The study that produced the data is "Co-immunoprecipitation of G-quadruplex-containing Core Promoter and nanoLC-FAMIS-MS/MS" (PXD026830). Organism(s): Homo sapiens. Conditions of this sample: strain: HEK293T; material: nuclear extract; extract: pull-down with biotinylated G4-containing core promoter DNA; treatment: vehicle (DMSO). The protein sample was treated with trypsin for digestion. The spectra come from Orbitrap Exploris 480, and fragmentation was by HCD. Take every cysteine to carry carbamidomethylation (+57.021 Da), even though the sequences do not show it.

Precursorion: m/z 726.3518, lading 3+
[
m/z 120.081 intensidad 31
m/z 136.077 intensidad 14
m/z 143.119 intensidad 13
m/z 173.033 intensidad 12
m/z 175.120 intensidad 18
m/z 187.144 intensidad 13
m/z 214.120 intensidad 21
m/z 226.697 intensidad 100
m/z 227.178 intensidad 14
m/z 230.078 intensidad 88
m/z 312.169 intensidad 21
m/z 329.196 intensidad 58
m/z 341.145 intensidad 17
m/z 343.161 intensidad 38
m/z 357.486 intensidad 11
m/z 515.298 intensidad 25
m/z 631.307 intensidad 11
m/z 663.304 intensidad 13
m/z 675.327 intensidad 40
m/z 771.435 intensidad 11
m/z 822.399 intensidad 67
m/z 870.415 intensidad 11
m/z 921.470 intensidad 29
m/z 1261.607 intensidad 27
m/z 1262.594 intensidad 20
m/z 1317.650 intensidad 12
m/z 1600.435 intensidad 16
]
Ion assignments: {"y1": 175.120, "y3": 329.196, "y5": 515.298, "y6": 675.327, "y7": 822.399, "y8": 921.470, "y11": 1261.607, "y11++": 631.307, "b2": 230.078, "b3": 343.161, "y3-NH3": 312.169, "internal-VN": 214.120, "internal-PNE": 341.145, "imm(F)": 120.081}
ID: DNLFGGVVNPNEVFCSVPGR, probability 0.90
Modified residues: only the fixed ones
Theoretical neutral mass: 2176.0371 Da
Explained intensity: 65%
Backbone bonds with an ion: 9 of 19
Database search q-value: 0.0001
Protein match: Transcription factor AP-2-alpha (TFAP2A, P05549)
Location: 198-217
Protein's organism: Homo sapiens